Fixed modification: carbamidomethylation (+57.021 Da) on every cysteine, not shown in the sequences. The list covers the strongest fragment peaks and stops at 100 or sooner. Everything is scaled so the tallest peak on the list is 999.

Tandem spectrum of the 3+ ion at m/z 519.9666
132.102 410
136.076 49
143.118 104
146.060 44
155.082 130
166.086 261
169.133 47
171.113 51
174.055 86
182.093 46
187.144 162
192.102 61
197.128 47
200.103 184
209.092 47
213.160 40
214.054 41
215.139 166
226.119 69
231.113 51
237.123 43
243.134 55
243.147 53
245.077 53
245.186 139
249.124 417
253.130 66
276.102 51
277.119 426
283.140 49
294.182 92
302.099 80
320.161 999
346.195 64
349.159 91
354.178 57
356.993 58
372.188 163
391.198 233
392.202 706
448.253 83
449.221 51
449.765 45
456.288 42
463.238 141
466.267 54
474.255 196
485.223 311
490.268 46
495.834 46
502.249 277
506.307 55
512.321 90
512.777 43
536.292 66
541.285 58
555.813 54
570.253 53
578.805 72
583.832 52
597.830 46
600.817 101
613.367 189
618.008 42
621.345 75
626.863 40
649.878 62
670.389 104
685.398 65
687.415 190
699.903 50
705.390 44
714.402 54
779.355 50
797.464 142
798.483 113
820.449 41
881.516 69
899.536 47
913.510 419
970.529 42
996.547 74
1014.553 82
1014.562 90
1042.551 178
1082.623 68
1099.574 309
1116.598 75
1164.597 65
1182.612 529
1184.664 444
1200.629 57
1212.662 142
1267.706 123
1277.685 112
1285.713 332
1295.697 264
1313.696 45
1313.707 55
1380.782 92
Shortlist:
* IERLTGKDEGITIL: 99%
Formula: C68H120N18O23
Explained intensity: 30%
Residues whose order the peaks leave open: I1-E2, R3-L4
Fragment matches:
- y1+, 132.10
- a2+, 215.14
- b2+, 243.13
- y2+, 245.19
- DEG internal, 302.10
- b8-H2O++, 448.25
- b4+, 512.32
- b9-H2O++, 512.78
- b10-H2O++, 541.29
- b11-H2O++, 597.83
- b5+, 613.37
- b6+, 670.39
- b13-NH3++, 705.39
- b7+, 798.48
- b8+, 913.51
- a9+, 1014.56
- b9+, 1042.55
- b10+, 1099.57
- a11+, 1184.66
- b11+, 1212.66
- a12+, 1285.71
- b12-H2O+, 1295.70
- b12+, 1313.71

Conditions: The sample material stems from Caenorhabditis elegans. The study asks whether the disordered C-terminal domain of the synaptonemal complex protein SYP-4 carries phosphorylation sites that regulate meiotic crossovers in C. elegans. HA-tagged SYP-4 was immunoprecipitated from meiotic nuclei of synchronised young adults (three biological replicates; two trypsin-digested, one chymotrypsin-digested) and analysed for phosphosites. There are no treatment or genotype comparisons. Recorded for this sample: strain: syp-4::ha(ie29); gfp::cosa-1(meIs8); genotype: HA-tagged SYP-4, GFP-tagged COSA-1; material: meiotic nuclei from germline; time: young adult (48 hours after L1); medium: peptone-enriched nematode growth medium with E. coli OP50; treatment: bait: anti-HA antibody (SYP-4::HA); extract: anti-HA immunoprecipitation, in-gel digestion. Proteins were subjected to digestion with chymotrypsin.